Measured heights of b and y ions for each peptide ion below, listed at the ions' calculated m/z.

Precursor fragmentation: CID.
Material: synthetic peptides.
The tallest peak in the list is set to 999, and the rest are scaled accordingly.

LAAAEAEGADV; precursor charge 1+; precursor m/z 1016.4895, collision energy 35
[899.411 999] b10 | [832.368 80] y9 | [784.384 969] b9 | [761.331 60] y8 | [713.346 270] b8 | [690.294 30] y7 |
[656.325 300] b7 | [561.251 90] y6 | [527.282 100] b6 | [490.214 30] y5 | [456.245 40] b5

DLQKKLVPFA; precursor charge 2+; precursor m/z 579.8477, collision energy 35
[930.577 30] y8 | [825.519 999] b7 | [802.519 150] y7 | [726.451 150] b6 | [674.424 110] y6 | [613.367 80] b5 |
[546.329 50] y5 | [535.324 140] b9^2+ | [522.334 310] y9^2+ | [485.272 50] b4 | [465.792 90] y8^2+ | [461.790 30] b8^2+ |
[433.245 80] y4 | [413.263 30] b7^2+ | [401.763 20] y7^2+ | [357.177 80] b3 | [334.176 529] y3 | [237.123 70] y2 |
[229.118 50] b2

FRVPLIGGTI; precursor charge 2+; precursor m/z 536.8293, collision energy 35
[941.557 120] b9 | [840.509 120] b8 | [783.488 90] b7 | [769.482 80] y8 | [726.466 579] b6 | [670.413 130] y7 |
[613.382 150] b5 | [573.361 10] y6 | [500.298 30] b4 | [471.282 999] b9^2+ | [460.277 110] y5 | [420.758 20] b8^2+ |
[403.245 130] b3 | [347.193 50] y4 | [304.177 50] b2 | [290.171 20] y3 | [233.150 40] y2

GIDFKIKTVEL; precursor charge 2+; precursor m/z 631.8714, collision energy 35
[1131.641 50] b10 | [1092.630 20] y9 | [1002.598 280] b9 | [977.603 90] y8 | [903.530 70] b8 | [830.535 140] y7 |
[802.482 100] b7 | [702.440 180] y6 | [674.387 230] b6 | [603.361 210] y10^2+ | [589.356 210] y5 | [566.324 999] b10^2+ |
[561.303 100] b5 | [546.819 120] y9^2+ | [501.803 90] b9^2+ | [489.305 220] y8^2+ | [461.261 30] y4 | [452.269 10] b8^2+ |
[433.208 80] b4 | [415.771 20] y7^2+ | [401.745 20] b7^2+ | [360.213 10] y3 | [286.140 100] b3 | [261.145 50] y2

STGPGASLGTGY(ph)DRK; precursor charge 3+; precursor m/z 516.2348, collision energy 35
[730.332 20] y14^2+ | [718.292 10] y5 | [679.809 999] y13^2+ | [671.336 10] b8 | [651.298 220] y12^2+ | [602.772 40] y11^2+ |
[574.261 20] y10^2+ | [538.742 20] y9^2+ | [495.226 110] y8^2+ | [438.684 10] y7^2+ | [410.173 10] y6^2+ | [303.214 20] y2 |
[189.087 50] b2

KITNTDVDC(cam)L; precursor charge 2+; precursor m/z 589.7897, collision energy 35
[1050.477 30] y9 | [1047.478 290] b9 | [937.393 140] y8 | [887.447 569] b8 | [836.345 150] y7 | [772.420 999] b7 |
[722.303 120] y6 | [673.352 200] b6 | [621.255 130] y5 | [558.325 240] b5 | [524.242 809] b9^2+ | [506.228 180] y4 |
[457.277 100] b4 | [444.227 100] b8^2+ | [407.159 490] y3 | [386.714 20] b7^2+ | [343.234 110] b3 | [292.133 280] y2 |
[242.186 60] b2

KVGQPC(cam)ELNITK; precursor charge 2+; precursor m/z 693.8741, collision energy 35
[1258.646 150] y11 | [1240.635 130] b11 | [1159.578 390] y10 | [1139.588 250] b10 | [1102.556 20] y9 | [1026.504 120] b9 |
[974.498 999] y8 | [912.461 90] b8 | [877.445 40] y7 | [799.377 90] b7 | [717.414 30] y6 | [670.334 20] b6 |
[629.827 90] y11^2+ | [620.821 40] b11^2+ | [588.372 100] y5 | [570.298 30] b10^2+ | [513.755 10] b9^2+ | [487.752 90] y8^2+ |
[475.287 70] y4 | [413.251 80] b4 | [361.245 50] y3 | [285.192 40] b3 | [248.160 90] y2 | [228.171 30] b2

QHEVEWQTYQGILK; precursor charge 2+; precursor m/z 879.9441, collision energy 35
[1612.775 59] b13 | [1499.691 78] b12 | [1493.763 450] y12 | [1386.607 39] b11 | [1364.721 294] y11 | [1329.586 98] b10 |
[1265.652 920] y10 | [1201.527 78] b9 | [1136.610 999] y9 | [1038.464 59] b8 | [950.531 666] y8 | [937.416 137] b7 |
[822.472 705] y7 | [815.915 372] y13^2+ | [809.358 235] b6 | [806.891 78] b13^2+ | [750.349 98] b12^2+ | [747.385 98] y12^2+ |
[721.424 431] y6 | [693.807 118] b11^2+ | [682.864 39] y11^2+ | [665.297 78] b10^2+ | [633.330 39] y10^2+ | [623.278 118] b5 |
[601.267 39] b9^2+ | [558.361 313] y5 | [519.736 78] b8^2+ | [494.236 59] b4 | [430.302 411] y4 | [395.167 118] b3 |
[373.281 98] y3 | [266.125 39] b2 | [260.197 137] y2

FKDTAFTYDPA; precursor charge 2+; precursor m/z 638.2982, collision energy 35
[1089.489 999] b9 | [1000.426 30] y9 | [974.462 360] b8 | [885.399 30] y8 | [811.398 160] b7 | [784.351 30] y7 |
[713.314 130] y6 | [710.351 480] b6 | [593.774 609] b10^2+ | [566.246 340] y5 | [564.764 50] y10^2+ | [563.282 170] b5 |
[545.248 100] b9^2+ | [492.245 30] b4 | [487.735 20] b8^2+ | [465.198 70] y4 | [391.198 30] b3 | [302.135 190] y3 |
[187.108 170] y2

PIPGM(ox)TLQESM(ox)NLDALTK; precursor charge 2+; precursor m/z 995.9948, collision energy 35
[1559.708 10] b14 | [1265.604 20] y11 | [1137.546 30] y10 | [1008.503 30] y9 | [947.468 10] y17^2+ | [921.471 20] y8 |
[890.926 999] y16^2+ | [774.436 20] y7 | [547.309 20] y5 | [432.282 30] y4